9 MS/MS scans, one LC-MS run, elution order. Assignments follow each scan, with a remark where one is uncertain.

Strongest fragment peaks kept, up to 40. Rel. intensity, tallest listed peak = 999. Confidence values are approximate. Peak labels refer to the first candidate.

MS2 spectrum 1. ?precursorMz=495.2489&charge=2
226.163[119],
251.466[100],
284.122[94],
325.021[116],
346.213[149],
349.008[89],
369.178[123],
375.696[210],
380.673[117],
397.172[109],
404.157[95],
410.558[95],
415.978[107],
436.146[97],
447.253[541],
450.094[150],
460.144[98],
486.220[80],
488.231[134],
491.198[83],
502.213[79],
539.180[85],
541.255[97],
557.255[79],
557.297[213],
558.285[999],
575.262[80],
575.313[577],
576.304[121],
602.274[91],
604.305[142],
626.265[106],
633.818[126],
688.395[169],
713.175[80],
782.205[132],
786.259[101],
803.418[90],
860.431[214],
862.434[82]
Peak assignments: y3+ (346.213), y4+ (447.253), y5+ (575.313), y6+ (688.395), y7+ (803.418), y8+ (860.431), y5-H2O+ (557.297), y5-NH3+ (558.285), b4-H2O+ (397.172), b6-H2O+ (626.265)
Shortlist: {"EGDIQTAQK": "almost certain, 99%"}
PTMs: none
Bonds covered: 6 of 8
Measured neutral mass: 988.483 Da
Order not fixed by the main ion series: A7-K9

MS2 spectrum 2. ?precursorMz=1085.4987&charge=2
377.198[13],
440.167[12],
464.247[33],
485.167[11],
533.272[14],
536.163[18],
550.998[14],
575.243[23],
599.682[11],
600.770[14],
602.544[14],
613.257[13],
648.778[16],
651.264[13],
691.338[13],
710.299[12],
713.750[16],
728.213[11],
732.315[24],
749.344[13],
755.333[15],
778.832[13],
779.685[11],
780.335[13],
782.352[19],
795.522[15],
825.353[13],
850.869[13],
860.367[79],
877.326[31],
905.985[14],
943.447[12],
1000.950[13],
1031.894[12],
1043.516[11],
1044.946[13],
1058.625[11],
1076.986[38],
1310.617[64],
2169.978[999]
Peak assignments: y4+ (464.247), y12+ (1310.617), b9+ (732.315), b10+ (860.367), b8-H2O+ (613.257), p-NH3++ (1076.986), p+ (2169.978)
Shortlist: {"ATGATGDGTQPGDVDYTVSTTR": "about even, 60%"}
Measured neutral mass: 2168.983 Da

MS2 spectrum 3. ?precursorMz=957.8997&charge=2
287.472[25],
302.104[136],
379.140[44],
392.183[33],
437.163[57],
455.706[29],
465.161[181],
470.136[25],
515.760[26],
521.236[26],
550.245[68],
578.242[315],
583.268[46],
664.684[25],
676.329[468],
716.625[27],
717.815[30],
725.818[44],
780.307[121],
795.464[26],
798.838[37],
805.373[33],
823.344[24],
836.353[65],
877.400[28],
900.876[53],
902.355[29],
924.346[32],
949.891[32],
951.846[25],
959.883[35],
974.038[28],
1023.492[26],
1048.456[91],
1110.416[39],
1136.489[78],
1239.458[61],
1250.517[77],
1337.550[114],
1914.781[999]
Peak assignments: y6+ (676.329), y7+ (805.373), y10+ (1048.456), y12+ (1250.517), y13+ (1337.550), y14++ (725.818), b4+ (465.161), b5+ (578.242), b7+ (780.307), b9+ (924.346), b11+ (1110.416), b12+ (1239.458), y15-NH3++ (798.838), a4+ (437.163), a5+ (550.245), p+ (1914.781)
Shortlist: {"DEGYISDSGDAEPAETMK": "almost certain, 99%"}
PTMs: none
Bonds covered: 8 of 17
Measured neutral mass: 1913.785 Da
Order not fixed by the main ion series: D1-Y4, D10-A11, P13-K18

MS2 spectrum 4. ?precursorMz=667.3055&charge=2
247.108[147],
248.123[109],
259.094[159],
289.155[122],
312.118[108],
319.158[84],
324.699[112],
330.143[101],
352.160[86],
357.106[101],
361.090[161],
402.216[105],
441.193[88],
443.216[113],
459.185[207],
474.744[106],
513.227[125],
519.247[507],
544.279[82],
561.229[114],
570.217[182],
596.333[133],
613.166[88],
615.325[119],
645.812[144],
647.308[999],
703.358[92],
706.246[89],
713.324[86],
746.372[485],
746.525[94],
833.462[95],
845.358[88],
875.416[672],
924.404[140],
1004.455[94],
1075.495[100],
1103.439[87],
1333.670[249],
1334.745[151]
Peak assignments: y4+ (519.247), y5+ (647.308), y6+ (746.372), y7+ (875.416), y8+ (1004.455), y9+ (1075.495), b3+ (330.143), b4+ (459.185), b5-H2O+ (570.217)
Shortlist: {"(pyro)-QFAEEVQTENR": "almost certain, 99%"}
PTMs: cyclisation to pyroglutamate on the N-terminus
Bonds covered: 6 of 10
Measured neutral mass: 1332.596 Da
Order not fixed by the main ion series: Q1-F2, T8-R11

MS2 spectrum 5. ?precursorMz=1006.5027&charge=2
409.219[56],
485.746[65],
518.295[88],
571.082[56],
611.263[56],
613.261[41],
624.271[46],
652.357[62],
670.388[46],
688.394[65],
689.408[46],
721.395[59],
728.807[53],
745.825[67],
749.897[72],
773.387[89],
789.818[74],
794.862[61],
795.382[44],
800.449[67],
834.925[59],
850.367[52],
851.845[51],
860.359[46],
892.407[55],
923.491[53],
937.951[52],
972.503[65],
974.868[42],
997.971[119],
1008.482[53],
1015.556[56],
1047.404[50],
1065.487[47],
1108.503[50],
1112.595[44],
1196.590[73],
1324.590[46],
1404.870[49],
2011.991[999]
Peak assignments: y5+ (611.263), y7+ (795.382), y13+ (1324.590), b5+ (518.295), b7+ (688.394), b7-H2O+ (670.388), p-NH3++ (997.971), p+ (2011.991)
Shortlist: {"LGFTVAVESGAGQLASFDDK": "about even, 60%"}
Measured neutral mass: 2010.991 Da

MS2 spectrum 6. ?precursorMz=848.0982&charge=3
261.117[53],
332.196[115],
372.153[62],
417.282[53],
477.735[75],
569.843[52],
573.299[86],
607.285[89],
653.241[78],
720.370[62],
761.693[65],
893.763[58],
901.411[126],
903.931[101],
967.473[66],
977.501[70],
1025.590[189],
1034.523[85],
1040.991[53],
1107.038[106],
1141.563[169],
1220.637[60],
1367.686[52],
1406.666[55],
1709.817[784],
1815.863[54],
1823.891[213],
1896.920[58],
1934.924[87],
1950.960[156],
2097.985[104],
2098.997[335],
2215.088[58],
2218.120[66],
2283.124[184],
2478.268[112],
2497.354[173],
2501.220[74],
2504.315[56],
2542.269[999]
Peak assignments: y8+ (901.411), y16+ (1709.817), y18+ (1950.960), y19+ (2097.985), y21++ (1141.563), b3+ (332.196), b6+ (720.370), y18-NH3++ (967.473), y19-NH3++ (1040.991), y21-CH4SO+ (2218.120), p+ (2542.269)
Shortlist: {"LFAIM(ox)QLPVADINAQNAIM(ox)HDGK": "highly likely, 90%"}
PTMs: oxidation on M5 and oxidation on M19
Bonds covered: 7 of 22
Measured neutral mass: 2541.273 Da
Order not fixed by the main ion series: L1-F2, P8-Q15, N16-K23

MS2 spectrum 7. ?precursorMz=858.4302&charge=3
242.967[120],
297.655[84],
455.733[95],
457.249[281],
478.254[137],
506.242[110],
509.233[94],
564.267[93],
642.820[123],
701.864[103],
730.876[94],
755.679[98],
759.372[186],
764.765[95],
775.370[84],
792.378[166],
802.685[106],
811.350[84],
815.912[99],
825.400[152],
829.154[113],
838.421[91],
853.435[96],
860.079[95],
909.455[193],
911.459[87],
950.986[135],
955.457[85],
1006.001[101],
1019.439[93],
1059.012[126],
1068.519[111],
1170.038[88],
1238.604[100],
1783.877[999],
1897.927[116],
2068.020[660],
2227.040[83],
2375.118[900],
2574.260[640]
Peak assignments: y4+ (457.249), y5++ (297.655), y8+ (909.455), y18+ (1783.877), y19+ (1897.927), y20++ (1006.001), y21+ (2068.020), y23+ (2375.118), y23+++ (792.378), y24+++ (825.400), b4+ (506.242), b21++ (1059.012)
Shortlist: {"VVFC(cam)GINPGLSSAGTGFPFAHPANR": "highly likely, 90%"}
PTMs: carbamidomethylation on C4
Bonds covered: 9 of 24
Measured neutral mass: 2572.269 Da
Order not fixed by the main ion series: F3-C4, P8-F17, P18-A20, P22-R25

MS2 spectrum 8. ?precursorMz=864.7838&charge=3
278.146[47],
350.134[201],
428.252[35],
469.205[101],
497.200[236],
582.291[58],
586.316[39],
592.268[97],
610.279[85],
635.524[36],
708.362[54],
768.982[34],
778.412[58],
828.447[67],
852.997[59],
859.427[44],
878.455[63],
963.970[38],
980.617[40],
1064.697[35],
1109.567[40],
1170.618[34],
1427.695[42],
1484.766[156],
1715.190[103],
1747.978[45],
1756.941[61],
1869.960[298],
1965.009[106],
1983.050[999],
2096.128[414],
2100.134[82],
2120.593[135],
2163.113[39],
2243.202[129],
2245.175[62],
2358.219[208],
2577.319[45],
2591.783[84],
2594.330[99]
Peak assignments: y13+ (1484.766), y14++ (778.412), y17+ (1869.960), y18+ (1983.050), y19+ (2096.128), y20+ (2243.202), y21+ (2358.219), b3+ (350.134), b4+ (497.200), b5+ (610.279), y18-H2O+ (1965.009), y21-H2O++ (1170.618), b5-H2O+ (592.268), a4+ (469.205), a5+ (582.291)
Shortlist: {"SFDFILNTVAAPHNLDDFTTLLK": "highly likely, 90%"}
PTMs: none
Bonds covered: 7 of 22
Measured neutral mass: 2591.330 Da
Order not fixed by the main ion series: S1-F2, N7-V9, A11-K23

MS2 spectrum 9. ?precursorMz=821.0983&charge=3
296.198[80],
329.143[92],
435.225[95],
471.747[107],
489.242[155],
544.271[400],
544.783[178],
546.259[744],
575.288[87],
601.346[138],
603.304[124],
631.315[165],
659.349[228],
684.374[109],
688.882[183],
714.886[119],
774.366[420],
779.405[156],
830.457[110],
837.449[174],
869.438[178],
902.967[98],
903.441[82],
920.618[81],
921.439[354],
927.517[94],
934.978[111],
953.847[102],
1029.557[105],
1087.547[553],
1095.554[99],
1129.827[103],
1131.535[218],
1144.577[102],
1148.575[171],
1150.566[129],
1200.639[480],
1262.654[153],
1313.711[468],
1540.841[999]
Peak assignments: y4+ (489.242), y5+ (546.259), y6+ (659.349), y7+ (774.366), y8+ (921.439), y10+ (1148.575), y11++ (631.315), b9+ (869.438), b9++ (435.225), b11+ (1087.547), b11++ (544.271), b12+ (1200.639), b13+ (1313.711), b15+ (1540.841), y8-H2O+ (903.441), y10-NH3+ (1131.535), y22-NH3++ (1144.577), int(ADAA) (329.143)
Shortlist: {"RLGGEVADAAFIINLFDLGGEQR": "highly likely, 90%"}
PTMs: none
Bonds covered: 9 of 22
Measured neutral mass: 2460.273 Da
Order not fixed by the main ion series: R1-A9, A10-F11, N14-L15, G20-R23

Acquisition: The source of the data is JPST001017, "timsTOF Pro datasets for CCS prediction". Source species: Escherichia coli. Experimental condition: run type: fraction series; extract: tryptic digest, SCX StageTip fractionation; fraction: SCX fraction 2. Enzyme used for proteolysis: trypsin. For these measurements the instrument was timsTOF Pro.